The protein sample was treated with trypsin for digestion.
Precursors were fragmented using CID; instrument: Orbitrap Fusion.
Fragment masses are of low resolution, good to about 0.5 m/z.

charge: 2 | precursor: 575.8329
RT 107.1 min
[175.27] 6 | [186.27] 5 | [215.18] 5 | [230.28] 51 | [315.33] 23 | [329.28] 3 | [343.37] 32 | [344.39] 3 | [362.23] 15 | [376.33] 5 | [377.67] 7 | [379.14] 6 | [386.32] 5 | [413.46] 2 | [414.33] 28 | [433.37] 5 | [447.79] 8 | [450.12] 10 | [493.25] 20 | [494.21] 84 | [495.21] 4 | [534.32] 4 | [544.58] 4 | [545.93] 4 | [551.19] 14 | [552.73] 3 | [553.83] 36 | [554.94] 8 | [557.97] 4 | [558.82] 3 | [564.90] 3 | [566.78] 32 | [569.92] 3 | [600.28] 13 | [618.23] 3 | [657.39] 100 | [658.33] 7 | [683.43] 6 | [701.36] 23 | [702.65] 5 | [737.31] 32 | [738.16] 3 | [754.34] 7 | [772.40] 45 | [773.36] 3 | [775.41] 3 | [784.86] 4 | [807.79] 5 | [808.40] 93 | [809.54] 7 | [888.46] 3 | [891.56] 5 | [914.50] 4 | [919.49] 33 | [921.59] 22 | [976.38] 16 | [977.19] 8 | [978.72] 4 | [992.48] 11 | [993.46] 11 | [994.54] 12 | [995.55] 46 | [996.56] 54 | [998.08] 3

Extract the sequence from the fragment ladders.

With a charge of 2+, the precursor at m/z 575.8329 amounts to 1149.651 Da as a neutral molecule.

y ladder (C-terminus first), start = water + proton (19.018):
y 379.14: +360.12 = an unread stretch
y 450.12: +70.98 = A
y 551.19: +101.07 = T
y 737.31: +186.12 = W
y 808.40: +71.09 = A
From: last y ion; to: whole peptide (MH+); difference: 342.26 = L/I with the terminal +229.16

The b ions, taken from the N-terminus, build up from a proton (1.007):
b1 343.37: +342.36 = L/I with the terminal +229.16
b2 414.33: +70.96 = A
b3 600.28: +185.95 = W
b4 701.36: +101.08 = T
b5 772.40: +71.04 = A
b6 919.49: +147.09 = F
b7 976.38: +56.89 = G
Difference between MH+ less water and the last b ion: 156.27 = R

Peptide matched to the spectrum: (+229.16)-IAWTAFGR, computed mass 1149.650 Da. The ladders do not distinguish L from I.

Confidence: high, 99%
Peak assignments: 379.14 is y(3), 450.12 is y(4), 551.19 is y(5), 737.31 is y(6), 808.40 is y(7), 343.37 is b(1), 414.33 is b(2), 600.28 is b(3), 701.36 is b(4), 772.40 is b(5), 919.49 is b(6), 976.38 is b(7), 362.23 is y(3)-NH3, 683.43 is b(4)-H2O, 754.34 is b(5)-H2O, 315.33 is a(1), 386.32 is a(2), 566.78 is prec-H2O++, 738.16 is y(6) M+1, 773.36 is b(5) M+1, 809.54 is y(7) M+1, 977.19 is b(7) M+1